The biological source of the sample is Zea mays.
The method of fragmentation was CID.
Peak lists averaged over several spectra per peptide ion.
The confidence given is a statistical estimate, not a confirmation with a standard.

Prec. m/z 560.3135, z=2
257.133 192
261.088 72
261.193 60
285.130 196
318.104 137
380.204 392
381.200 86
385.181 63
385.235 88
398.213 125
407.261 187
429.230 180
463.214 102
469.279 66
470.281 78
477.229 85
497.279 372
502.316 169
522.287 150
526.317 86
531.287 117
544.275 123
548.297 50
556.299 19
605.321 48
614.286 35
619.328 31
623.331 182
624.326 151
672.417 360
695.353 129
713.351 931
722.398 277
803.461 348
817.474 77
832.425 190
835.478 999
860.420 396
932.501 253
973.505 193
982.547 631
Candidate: HFLVTDFLK
Probability correct: 0.99
Alternatives: none close
PTMs: none
Bond coverage: 8 of 8
Labelled peaks: 257.13 = a2, 285.13 = b2, 380.20 = b3-H2O, 381.20 = b3-H2O iso1, 398.21 = b3, 407.26 = y3, 429.23 = int(LVTD), 463.21 = int(VTDF), 469.28 = a4, 477.23 = int(TDFL), 497.28 = b4, 522.29 = y4, 605.32 = y5-H2O, 623.33 = y5, 624.33 = y5 iso1, 713.35 = b6, 722.40 = y6, 817.47 = y7-H2O, 832.43 = a7, 835.48 = y7, 860.42 = b7, 973.51 = b8, 982.55 = y8